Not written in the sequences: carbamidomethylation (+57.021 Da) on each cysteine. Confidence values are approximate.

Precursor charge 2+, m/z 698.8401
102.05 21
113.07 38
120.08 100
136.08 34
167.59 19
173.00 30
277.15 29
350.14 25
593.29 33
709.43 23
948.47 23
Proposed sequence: SDFVLNQPGYEK
Probability correct: 90%
Elemental formula: C63H93N15O21
Error: -1.0 ppm
Matched intensity: 63%
Cleavages seen: 3 of 11
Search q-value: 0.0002
Residues the ladder does not order: S1-F3, L5-Q7, P8-K12
Fragment assignments: 102.05 [immonium E] | 120.08 [immonium F] | 136.08 [immonium Y] | 350.14 [b3] | 593.29 [y5] | 948.47 [y8]

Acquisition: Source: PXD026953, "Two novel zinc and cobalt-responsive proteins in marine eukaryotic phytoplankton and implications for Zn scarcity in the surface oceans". Log-phase biomass pooled from duplicate cultures; SDS/HEPES lysis, DTT/iodoacetamide, magnetic bead (SP3-like) cleanup, overnight trypsin digestion; reverse-phase LC-MS/MS on a Q Exactive, technical triplicate injections, spectral counting. Recorded for this sample: organism: Thalassiosira pseudonana; strain: CCMP1335; material: whole cells; treatment: zinc added (no cobalt); time: log phase; medium: EDTA-buffered trace metal seawater medium. The enzyme used for digestion was trypsin. Spectra were acquired on Q Exactive.